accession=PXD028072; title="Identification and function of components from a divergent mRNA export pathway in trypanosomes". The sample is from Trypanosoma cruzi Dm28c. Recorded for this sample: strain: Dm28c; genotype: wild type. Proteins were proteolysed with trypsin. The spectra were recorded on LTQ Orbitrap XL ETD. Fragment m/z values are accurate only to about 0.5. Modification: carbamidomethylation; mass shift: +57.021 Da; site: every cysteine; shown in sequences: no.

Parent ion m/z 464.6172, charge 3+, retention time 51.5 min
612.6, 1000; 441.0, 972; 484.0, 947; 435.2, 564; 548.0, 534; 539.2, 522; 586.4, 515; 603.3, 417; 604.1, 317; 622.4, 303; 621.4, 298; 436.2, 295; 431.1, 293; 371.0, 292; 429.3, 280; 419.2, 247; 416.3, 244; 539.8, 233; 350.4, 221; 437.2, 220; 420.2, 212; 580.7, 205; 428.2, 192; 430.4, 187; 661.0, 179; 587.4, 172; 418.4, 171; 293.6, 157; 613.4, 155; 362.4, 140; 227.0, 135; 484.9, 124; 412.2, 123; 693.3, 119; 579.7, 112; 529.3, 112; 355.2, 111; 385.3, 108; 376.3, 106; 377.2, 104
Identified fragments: 416.3 (y3+ +LKR), 529.3 (y4+ +L), 586.4 (y5+ +G), 350.4 (y6++ +L), 484.0 (y9++ +GPL), 548.0 (y10++ +Q), 612.6 (y11++ +E), 661.0 (y12++ +P), 441.0 (y12+++), 693.3 (b7+), 587.4 (y5+ isotope)
Possible peptides:
* APEQGPLLGLLKR - 0.99
PTMs: none; Elemental formula: C63H110N18O17; Calculated mass: 1390.8296 Da; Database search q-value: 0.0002; Precursor neutral mass: 1390.830 Da; Residues whose order the peaks leave open: G5-L7, L11-R13